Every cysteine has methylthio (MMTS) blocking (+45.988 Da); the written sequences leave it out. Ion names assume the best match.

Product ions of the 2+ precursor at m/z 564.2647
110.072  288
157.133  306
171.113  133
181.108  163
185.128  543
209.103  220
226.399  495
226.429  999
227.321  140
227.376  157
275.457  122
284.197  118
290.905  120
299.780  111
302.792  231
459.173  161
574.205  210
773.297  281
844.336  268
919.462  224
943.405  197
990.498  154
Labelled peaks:
y6 844.34
b2 +LG 171.11
b3 +I 284.20
Candidate peptides:
1. LGICLDYER, probability 90%
Molecular formula: C48H78N12O15S2
Precursor error: -0.2 ppm
Matched intensity: 9%
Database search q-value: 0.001
Source protein: Tripartite motif-containing protein 46 (TRIM46, Q7Z4K8)
Residues: 691-699
Order not shown by the fragments: L1-G2, C4-R9

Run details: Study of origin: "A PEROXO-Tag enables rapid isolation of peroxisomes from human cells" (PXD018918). The sample originates from Homo sapiens. S-Trap digestion with trypsin; pooled whole-cell or IP peptides fractionated by basic reversed-phase HPLC; nano-LC on C18 with Q Exactive HF-X, top-20 data-dependent acquisition for spectral libraries. Conditions of this sample: strain: HEK293T; material: whole-cell lysate; extract: none (whole-cell digest); pool: Control-PEROXO and HA-PEROXO cells combined, high pH fractionated. Digestion was done with trypsin. The mass spectrometer used for acquisition was Q Exactive HF-X.